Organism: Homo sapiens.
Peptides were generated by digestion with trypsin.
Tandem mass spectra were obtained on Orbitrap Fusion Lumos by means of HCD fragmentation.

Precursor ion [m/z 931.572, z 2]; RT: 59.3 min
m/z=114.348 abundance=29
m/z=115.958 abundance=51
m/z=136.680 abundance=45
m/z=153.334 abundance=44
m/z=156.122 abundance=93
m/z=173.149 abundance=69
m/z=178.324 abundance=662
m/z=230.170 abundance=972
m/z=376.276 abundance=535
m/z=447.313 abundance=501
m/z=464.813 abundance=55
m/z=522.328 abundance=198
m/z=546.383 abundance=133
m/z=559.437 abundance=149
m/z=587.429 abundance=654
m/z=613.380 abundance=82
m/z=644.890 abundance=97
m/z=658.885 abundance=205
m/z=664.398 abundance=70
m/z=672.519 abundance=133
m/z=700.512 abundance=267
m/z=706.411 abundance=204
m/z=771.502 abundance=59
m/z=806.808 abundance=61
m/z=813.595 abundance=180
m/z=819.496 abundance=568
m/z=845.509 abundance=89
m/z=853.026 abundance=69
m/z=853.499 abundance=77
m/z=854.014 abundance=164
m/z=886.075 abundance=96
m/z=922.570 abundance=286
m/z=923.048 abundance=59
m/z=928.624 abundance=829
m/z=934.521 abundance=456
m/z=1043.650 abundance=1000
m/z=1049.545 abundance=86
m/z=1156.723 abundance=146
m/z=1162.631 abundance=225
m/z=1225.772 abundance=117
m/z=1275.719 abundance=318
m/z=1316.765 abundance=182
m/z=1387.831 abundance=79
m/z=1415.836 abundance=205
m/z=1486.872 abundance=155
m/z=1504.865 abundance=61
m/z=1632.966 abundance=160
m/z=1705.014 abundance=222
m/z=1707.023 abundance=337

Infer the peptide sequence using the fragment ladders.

With a charge of 2+, the precursor at m/z 931.572 amounts to 1861.129 Da as a neutral molecule.

Starting from water plus a proton (19.018), the y series reads from the C-terminus:
y1 376.276: +357.258 = K(+229.16)
y2 447.313: +71.037 = A
y3 546.383: +99.070 = V
y4 706.411: +160.028 = C(+57.02)
y5 819.496: +113.085 = L/I
y6 934.521: +115.025 = D
y7 1049.545: +115.024 = D
y8 1162.631: +113.086 = L/I
y9 1275.719: +113.088 = L/I
Going from the last y ion to the whole peptide (MH+): 586.42 = K(+229.16) with the terminal +229.16

The b series goes from the N-terminus, and its starting value is a proton (1.007):
b1 587.429: +586.422 = K(+229.16) with the terminal +229.16
b2 700.512: +113.083 = L/I
b3 813.595: +113.083 = L/I
b4 928.624: +115.029 = D
b5 1043.650: +115.026 = D
b6 1156.723: +113.073 = L/I
b7 1316.765: +160.042 = C(+57.02)
b8 1415.836: +99.071 = V
b9 1486.872: +71.036 = A
Going from the last b ion to the whole peptide (MH+ minus water): 357.25 = K(+229.16)

With a calculated mass of 1861.132 Da, [TMT6plex]-K[TMT6plex]ILDDIC[Carbamidomethyl]VAK[TMT6plex] is the matched peptide. The masses do not tell L from I, so that choice is not read from the ladders.

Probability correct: 99%
Fragment assignments: 376.276 (y1) | 447.313 (y2) | 546.383 (y3) | 706.411 (y4) | 819.496 (y5) | 934.521 (y6) | 1049.545 (y7) | 1162.631 (y8) | 1275.719 (y9) | 587.429 (b1) | 700.512 (b2) | 813.595 (b3) | 928.624 (b4) | 1043.650 (b5) | 522.328 (b5++) | 1156.723 (b6) | 1316.765 (b7) | 658.885 (b7++) | 1415.836 (b8) | 1486.872 (b9) | 559.437 (a1) | 672.519 (a2) | 1387.831 (a8) | 922.570 (prec-H2O++) | 230.170 (tag ion)